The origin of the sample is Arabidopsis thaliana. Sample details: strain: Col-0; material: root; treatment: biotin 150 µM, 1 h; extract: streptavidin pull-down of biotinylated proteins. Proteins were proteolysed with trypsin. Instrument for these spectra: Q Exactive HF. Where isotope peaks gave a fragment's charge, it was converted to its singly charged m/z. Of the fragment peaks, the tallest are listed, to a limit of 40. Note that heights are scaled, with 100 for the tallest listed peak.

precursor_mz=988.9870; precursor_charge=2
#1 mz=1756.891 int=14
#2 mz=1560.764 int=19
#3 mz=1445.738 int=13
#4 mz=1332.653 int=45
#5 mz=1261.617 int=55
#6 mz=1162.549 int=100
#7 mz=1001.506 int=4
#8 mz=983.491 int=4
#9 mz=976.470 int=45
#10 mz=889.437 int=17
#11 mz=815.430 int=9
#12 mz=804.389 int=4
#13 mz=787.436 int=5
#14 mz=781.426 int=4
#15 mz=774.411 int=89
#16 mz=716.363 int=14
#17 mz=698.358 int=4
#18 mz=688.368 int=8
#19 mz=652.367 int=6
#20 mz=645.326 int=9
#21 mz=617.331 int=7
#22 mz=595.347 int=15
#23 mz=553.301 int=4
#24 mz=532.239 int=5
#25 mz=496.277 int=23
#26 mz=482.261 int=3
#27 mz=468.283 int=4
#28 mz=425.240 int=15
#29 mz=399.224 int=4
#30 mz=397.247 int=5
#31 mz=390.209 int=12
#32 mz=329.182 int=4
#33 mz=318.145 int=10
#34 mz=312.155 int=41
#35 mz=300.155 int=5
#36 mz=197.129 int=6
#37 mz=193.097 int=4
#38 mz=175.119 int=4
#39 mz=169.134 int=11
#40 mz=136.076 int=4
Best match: GYPVDLAVWSDPSSISQR [0.99]
Mods: none
Error: -2.3 ppm
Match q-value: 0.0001
Order taken from the database: G1-Y2, P12-I15, S16-Q17
Fragment ions:
mz,ion
175.12,y1 +R
390.21,y3 +SQ
774.41,y7
889.44,y8 +D
976.47,y9 +S
1162.55,y10 +W
1261.62,y11 +V
1332.65,y12 +A
1445.74,y13 +L
1560.76,y14 +D
1756.89,y16 +PV
318.15,b3 +GYP
532.24,b5 +VD
645.33,b6 +L
716.36,b7 +A
815.43,b8 +V
1001.51,b9 +W
983.49,b9-H2O
193.10,a2
617.33,a6
688.37,a7
787.44,a8
169.13,int(PV-CO)
197.13,int(PV)
300.16,int(DLA)
312.16,int(PVD)
329.18,int(ISQ)
399.22,int(VDLA)
425.24,int(PVDL)
496.28,int(PVDLA)
595.35,int(PVDLAV)
136.08,immonium Y